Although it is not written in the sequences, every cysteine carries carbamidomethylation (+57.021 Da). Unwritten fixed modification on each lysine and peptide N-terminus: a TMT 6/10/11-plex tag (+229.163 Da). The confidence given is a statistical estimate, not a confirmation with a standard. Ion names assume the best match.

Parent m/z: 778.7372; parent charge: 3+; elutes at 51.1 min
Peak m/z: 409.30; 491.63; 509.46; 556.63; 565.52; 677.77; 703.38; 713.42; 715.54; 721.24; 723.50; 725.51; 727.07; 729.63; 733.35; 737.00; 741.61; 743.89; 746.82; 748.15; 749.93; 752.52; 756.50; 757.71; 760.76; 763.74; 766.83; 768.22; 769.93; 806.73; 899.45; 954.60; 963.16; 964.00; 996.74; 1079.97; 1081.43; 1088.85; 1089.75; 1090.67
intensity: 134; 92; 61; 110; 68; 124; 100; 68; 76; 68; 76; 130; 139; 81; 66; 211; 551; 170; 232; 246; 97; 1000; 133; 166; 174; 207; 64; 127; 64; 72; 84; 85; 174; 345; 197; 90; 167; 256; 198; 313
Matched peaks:
409.30: y3+
556.63: y7++
677.77: y9++
741.61: y10++
806.73: y11++
899.45: y13++
996.74: y15++
723.50: b5+
491.63: b7++
964.00: b13++
954.60: b13-H2O++
509.46: a3+
Plausible peptides:
* LGHGEEELETEKDFSR (prob. 0.99)
Chemical formula: C95[13C]8H162N24[15N]2O35 | Calculated monoisotopic mass: 2333.1905 Da | Error: -0.3 ppm | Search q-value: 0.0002 | Protein: RNA helicase aquarius (AQR, O60306) | Location: 879-894 | Organism: Homo sapiens | Observed mass: 2333.190 Da

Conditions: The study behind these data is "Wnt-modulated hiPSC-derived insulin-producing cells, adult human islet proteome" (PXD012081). Sample source (organism): Homo sapiens. Sample conditions: run type: fraction series; material: hiPSC-derived pancreatic endocrine cells and adult pancreatic islets (mixed in TMT pool); extract: basic pH reversed-phase peptide fraction. The sample was digested using trypsin. Data were collected with CID fragmentation on Orbitrap Fusion. Fragment tolerance: 0.5 m/z.